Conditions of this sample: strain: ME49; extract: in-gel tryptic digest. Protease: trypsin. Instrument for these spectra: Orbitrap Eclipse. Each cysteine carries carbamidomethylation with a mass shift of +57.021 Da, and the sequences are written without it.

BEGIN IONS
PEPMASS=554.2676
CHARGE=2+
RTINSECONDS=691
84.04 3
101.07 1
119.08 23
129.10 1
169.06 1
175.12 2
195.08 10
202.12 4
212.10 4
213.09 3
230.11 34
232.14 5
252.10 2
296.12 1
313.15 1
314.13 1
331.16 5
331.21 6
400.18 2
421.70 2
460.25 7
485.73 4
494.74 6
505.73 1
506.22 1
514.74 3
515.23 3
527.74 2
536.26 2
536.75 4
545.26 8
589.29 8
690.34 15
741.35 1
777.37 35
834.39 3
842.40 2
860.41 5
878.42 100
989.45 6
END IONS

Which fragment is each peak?
imm(E-H2O) 84.04, imm(Q) 101.07, y1 175.12, a2 202.12, b2-H2O 212.10, b2-NH3 213.09, b2 230.11, y2 232.14, b3-H2O 313.15, b3-NH3 314.13, b3 331.16, y3 331.21, b4-H2O 400.18, y4 460.25, y9-H2O^2 494.74, p-H2O^2 545.26, y5 589.29, y6 690.34, y7 777.37, y8-H2O 860.41, y8 878.42, y9-NH3 989.45

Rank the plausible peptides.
{"TQTSTEEVGR": 0.99}

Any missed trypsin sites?
No missed sites.

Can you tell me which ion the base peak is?
The peak at m/z 878.42 is assigned to y8, which represents the last 8 residues (TSTEEVGR), charge 1+.

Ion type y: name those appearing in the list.
y1, y2, y3, y4, y5, y6, y7 and y8.